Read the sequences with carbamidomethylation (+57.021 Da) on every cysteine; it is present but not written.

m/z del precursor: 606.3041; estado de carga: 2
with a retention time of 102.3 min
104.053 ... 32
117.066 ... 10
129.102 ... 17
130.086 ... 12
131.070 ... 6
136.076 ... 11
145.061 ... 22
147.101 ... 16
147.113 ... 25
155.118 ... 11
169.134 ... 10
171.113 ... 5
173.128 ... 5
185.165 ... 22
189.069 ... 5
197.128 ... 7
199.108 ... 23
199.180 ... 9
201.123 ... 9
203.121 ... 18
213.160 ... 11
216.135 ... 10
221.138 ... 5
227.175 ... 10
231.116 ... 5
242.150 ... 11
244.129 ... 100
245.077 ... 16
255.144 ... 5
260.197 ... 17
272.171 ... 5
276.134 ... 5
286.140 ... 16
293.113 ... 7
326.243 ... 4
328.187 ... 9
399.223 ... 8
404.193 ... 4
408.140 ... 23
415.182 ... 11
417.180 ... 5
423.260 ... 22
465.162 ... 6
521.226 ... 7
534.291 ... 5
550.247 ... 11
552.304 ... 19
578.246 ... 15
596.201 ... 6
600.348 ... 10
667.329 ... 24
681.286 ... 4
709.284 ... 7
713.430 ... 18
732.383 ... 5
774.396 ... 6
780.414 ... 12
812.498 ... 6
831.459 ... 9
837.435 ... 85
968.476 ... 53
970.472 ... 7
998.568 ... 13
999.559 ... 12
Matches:
1. SGVMGIDEYIK: 99%
Modified residues: none | Calculated monoisotopic mass: 1210.5904 Da | Cleavages seen: 9 of 10 | Protein's organism: Chlamydomonas reinhardtii
Annotation:
y1 147.113
y2 260.197
y3 423.260
y4 552.304
y5 667.329
y6 780.414
y7 837.435
y8 968.476
b2 145.061
b3 244.129
y1-H2O 129.102
y1-NH3 130.086
y4-H2O 534.291
a2 117.066
a3 216.135
GI internal 171.113
MG internal 189.069
VM-CO internal 203.121
VM internal 231.116
DE internal 245.077
GID internal 286.140
EY internal 293.113
DEY internal 408.140
GIDE internal 415.182
MGID internal 417.180
IDEY internal 521.226
M immonium 104.053
Y immonium 136.076

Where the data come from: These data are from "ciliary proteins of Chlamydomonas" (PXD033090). Species: Chlamydomonas reinhardtii. Recorded for this sample: strain: 21gr (CC-1690, mt+); genotype: wild type; material: cilia. Protein digestion was performed with trypsin. Acquisition details: instrument Q Exactive HF, fragmentation HCD.